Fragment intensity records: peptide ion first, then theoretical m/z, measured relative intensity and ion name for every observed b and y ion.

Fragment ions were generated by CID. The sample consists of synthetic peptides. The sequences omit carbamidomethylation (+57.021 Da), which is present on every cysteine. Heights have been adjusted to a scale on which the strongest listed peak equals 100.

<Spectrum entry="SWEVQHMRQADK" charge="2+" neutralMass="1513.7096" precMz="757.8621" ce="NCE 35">
<data>
<pt Mz="262.140" y="2" ion="y2+"/>
<pt Mz="274.119" y="11" ion="b2+"/>
<pt Mz="333.177" y="2" ion="y3+"/>
<pt Mz="384.177" y="1" ion="b6++"/>
<pt Mz="403.161" y="12" ion="b3+"/>
<pt Mz="443.222" y="3" ion="y7++"/>
<pt Mz="449.697" y="1" ion="b7++"/>
<pt Mz="461.235" y="2" ion="y4+"/>
<pt Mz="502.230" y="5" ion="b4+"/>
<pt Mz="507.251" y="1" ion="y8++"/>
<pt Mz="527.748" y="2" ion="b8++"/>
<pt Mz="556.785" y="15" ion="y9++"/>
<pt Mz="591.777" y="9" ion="b9++"/>
<pt Mz="617.337" y="11" ion="y5+"/>
<pt Mz="621.306" y="12" ion="y10++"/>
<pt Mz="627.296" y="8" ion="b10++"/>
<pt Mz="630.288" y="3" ion="b5+"/>
<pt Mz="684.809" y="100" ion="b11++"/>
<pt Mz="714.346" y="3" ion="y11++"/>
<pt Mz="748.377" y="35" ion="y6+"/>
<pt Mz="767.347" y="5" ion="b6+"/>
<pt Mz="885.436" y="24" ion="y7+"/>
<pt Mz="898.388" y="9" ion="b7+"/>
<pt Mz="1013.495" y="14" ion="y8+"/>
<pt Mz="1054.489" y="8" ion="b8+"/>
<pt Mz="1112.563" y="6" ion="y9+"/>
<pt Mz="1182.547" y="3" ion="b9+"/>
<pt Mz="1241.606" y="3" ion="y10+"/>
<pt Mz="1253.584" y="6" ion="b10+"/>
<pt Mz="1368.611" y="5" ion="b11+"/>
</data>
</Spectrum>

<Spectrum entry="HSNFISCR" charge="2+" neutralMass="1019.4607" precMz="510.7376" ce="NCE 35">
<data>
<pt Mz="175.119" y="6" ion="y1+"/>
<pt Mz="225.098" y="40" ion="b2+"/>
<pt Mz="268.136" y="1" ion="y4++"/>
<pt Mz="300.150" y="1" ion="b5++"/>
<pt Mz="335.150" y="4" ion="y2+"/>
<pt Mz="339.141" y="4" ion="b3+"/>
<pt Mz="398.692" y="1" ion="y6++"/>
<pt Mz="422.182" y="28" ion="y3+"/>
<pt Mz="442.208" y="1" ion="y7++"/>
<pt Mz="486.210" y="23" ion="b4+"/>
<pt Mz="535.266" y="21" ion="y4+"/>
<pt Mz="599.294" y="13" ion="b5+"/>
<pt Mz="682.334" y="33" ion="y5+"/>
<pt Mz="686.326" y="2" ion="b6+"/>
<pt Mz="796.377" y="100" ion="y6+"/>
<pt Mz="846.356" y="4" ion="b7+"/>
<pt Mz="883.409" y="87" ion="y7+"/>
</data>
</Spectrum>

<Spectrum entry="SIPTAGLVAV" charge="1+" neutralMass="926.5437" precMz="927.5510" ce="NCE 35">
<data>
<pt Mz="288.192" y="1" ion="y3+"/>
<pt Mz="298.176" y="1" ion="b3+"/>
<pt Mz="399.224" y="1" ion="b4+"/>
<pt Mz="401.276" y="1" ion="y4+"/>
<pt Mz="458.297" y="1" ion="y5+"/>
<pt Mz="470.261" y="1" ion="b5+"/>
<pt Mz="527.282" y="2" ion="b6+"/>
<pt Mz="529.334" y="4" ion="y6+"/>
<pt Mz="630.382" y="1" ion="y7+"/>
<pt Mz="640.366" y="12" ion="b7+"/>
<pt Mz="727.435" y="100" ion="y8+"/>
<pt Mz="739.435" y="44" ion="b8+"/>
<pt Mz="810.472" y="25" ion="b9+"/>
<pt Mz="840.519" y="1" ion="y9+"/>
</data>
</Spectrum>

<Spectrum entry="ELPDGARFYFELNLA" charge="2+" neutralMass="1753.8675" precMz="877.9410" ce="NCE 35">
<data>
<pt Mz="317.182" y="1" ion="y3+"/>
<pt Mz="340.187" y="1" ion="b3+"/>
<pt Mz="430.266" y="2" ion="y4+"/>
<pt Mz="443.725" y="1" ion="b8++"/>
<pt Mz="455.214" y="1" ion="b4+"/>
<pt Mz="512.235" y="1" ion="b5+"/>
<pt Mz="525.256" y="1" ion="b9++"/>
<pt Mz="559.309" y="1" ion="y5+"/>
<pt Mz="583.272" y="1" ion="b6+"/>
<pt Mz="598.790" y="1" ion="b10++"/>
<pt Mz="622.327" y="1" ion="y10++"/>
<pt Mz="663.312" y="1" ion="b11++"/>
<pt Mz="706.377" y="5" ion="y6+"/>
<pt Mz="708.351" y="1" ion="y12++"/>
<pt Mz="719.854" y="8" ion="b12++"/>
<pt Mz="739.373" y="2" ion="b7+"/>
<pt Mz="756.878" y="53" ion="y13++"/>
<pt Mz="776.875" y="42" ion="b13++"/>
<pt Mz="813.420" y="3" ion="y14++"/>
<pt Mz="833.417" y="100" ion="b14++"/>
<pt Mz="869.440" y="7" ion="y7+"/>
<pt Mz="886.442" y="1" ion="b8+"/>
<pt Mz="1016.509" y="1" ion="y8+"/>
<pt Mz="1049.505" y="6" ion="b9+"/>
<pt Mz="1172.610" y="1" ion="y9+"/>
<pt Mz="1196.573" y="5" ion="b10+"/>
<pt Mz="1243.647" y="1" ion="y10+"/>
<pt Mz="1300.668" y="2" ion="y11+"/>
<pt Mz="1325.616" y="5" ion="b11+"/>
<pt Mz="1415.695" y="1" ion="y12+"/>
<pt Mz="1438.700" y="6" ion="b12+"/>
<pt Mz="1512.748" y="2" ion="y13+"/>
<pt Mz="1552.743" y="1" ion="b13+"/>
<pt Mz="1625.832" y="1" ion="y14+"/>
</data>
</Spectrum>

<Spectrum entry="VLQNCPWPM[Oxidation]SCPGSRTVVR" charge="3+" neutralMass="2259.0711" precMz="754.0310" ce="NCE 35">
<data>
<pt Mz="213.160" y="1" ion="b2+"/>
<pt Mz="274.187" y="1" ion="y2+"/>
<pt Mz="341.218" y="9" ion="b3+"/>
<pt Mz="359.222" y="2" ion="y6++"/>
<pt Mz="373.256" y="2" ion="y3+"/>
<pt Mz="436.259" y="7" ion="y8++"/>
<pt Mz="455.261" y="14" ion="b4+"/>
<pt Mz="474.303" y="1" ion="y4+"/>
<pt Mz="516.274" y="5" ion="y9++"/>
<pt Mz="559.790" y="8" ion="y10++"/>
<pt Mz="615.292" y="27" ion="b5+"/>
<pt Mz="630.405" y="1" ion="y5+"/>
<pt Mz="633.308" y="5" ion="y11++"/>
<pt Mz="681.834" y="100" ion="y12++"/>
<pt Mz="712.345" y="5" ion="b6+"/>
<pt Mz="717.437" y="3" ion="y6+"/>
<pt Mz="774.874" y="9" ion="y13++"/>
<pt Mz="893.895" y="4" ion="b15++"/>
<pt Mz="898.424" y="7" ion="b7+"/>
<pt Mz="903.416" y="66" ion="y15++"/>
<pt Mz="944.419" y="1" ion="b16++"/>
<pt Mz="993.953" y="4" ion="b17++"/>
<pt Mz="995.477" y="1" ion="b8+"/>
<pt Mz="1031.542" y="2" ion="y9+"/>
<pt Mz="1043.487" y="3" ion="b18++"/>
<pt Mz="1081.009" y="2" ion="y18++"/>
<pt Mz="1118.573" y="1" ion="y10+"/>
<pt Mz="1142.512" y="1" ion="b9+"/>
<pt Mz="1229.544" y="1" ion="b10+"/>
<pt Mz="1265.609" y="1" ion="y11+"/>
<pt Mz="1362.662" y="1" ion="y12+"/>
<pt Mz="1389.575" y="1" ion="b11+"/>
</data>
</Spectrum>